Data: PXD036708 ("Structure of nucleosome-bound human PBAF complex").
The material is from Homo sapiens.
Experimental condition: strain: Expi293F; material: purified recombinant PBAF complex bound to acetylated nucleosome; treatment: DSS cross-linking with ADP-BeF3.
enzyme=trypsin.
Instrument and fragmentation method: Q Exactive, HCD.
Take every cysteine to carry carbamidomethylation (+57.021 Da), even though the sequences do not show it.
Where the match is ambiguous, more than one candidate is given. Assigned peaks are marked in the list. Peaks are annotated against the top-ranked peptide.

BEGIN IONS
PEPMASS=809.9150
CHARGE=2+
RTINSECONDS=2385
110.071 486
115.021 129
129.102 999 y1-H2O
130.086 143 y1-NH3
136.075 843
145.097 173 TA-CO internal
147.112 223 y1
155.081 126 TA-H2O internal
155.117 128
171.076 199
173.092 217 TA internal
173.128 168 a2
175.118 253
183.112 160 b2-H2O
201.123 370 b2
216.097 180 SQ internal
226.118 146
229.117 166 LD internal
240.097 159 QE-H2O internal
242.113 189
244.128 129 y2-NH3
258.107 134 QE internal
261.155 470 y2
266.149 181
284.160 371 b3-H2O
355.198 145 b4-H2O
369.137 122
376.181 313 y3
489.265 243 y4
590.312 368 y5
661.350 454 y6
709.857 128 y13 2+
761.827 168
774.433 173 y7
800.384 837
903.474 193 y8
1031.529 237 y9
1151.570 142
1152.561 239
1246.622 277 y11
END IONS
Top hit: LSTASQQEIATLDNK
Reliability: confident, 99%
Calculated monoisotopic mass: 1617.8210 Da
Precursor mass error: -3.4 ppm
Intensity explained: 62%
Cleavages seen: 11 of 14
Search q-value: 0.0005
Protein's organism: Homo sapiens
Precursor neutral mass: 1617.815 Da
Peptide ends: one end was not made by the enzyme